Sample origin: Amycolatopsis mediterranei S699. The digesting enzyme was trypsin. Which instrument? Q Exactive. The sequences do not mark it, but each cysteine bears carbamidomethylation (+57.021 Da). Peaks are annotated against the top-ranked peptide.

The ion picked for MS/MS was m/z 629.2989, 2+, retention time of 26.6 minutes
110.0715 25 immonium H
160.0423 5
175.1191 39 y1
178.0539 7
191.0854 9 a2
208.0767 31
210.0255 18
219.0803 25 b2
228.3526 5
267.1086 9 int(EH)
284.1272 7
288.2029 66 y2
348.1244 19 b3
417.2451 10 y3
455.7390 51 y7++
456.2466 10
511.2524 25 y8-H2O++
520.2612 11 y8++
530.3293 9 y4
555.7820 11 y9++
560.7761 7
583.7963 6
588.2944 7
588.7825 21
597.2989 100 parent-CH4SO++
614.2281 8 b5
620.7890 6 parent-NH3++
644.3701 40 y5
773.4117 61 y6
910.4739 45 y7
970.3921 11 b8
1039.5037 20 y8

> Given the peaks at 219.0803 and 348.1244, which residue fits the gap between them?
That is a gap of 129.0441, so it matches glutamate (E) (residue mass 129.0426).

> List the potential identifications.
M(+15.99)AEHENIEIR, 0.99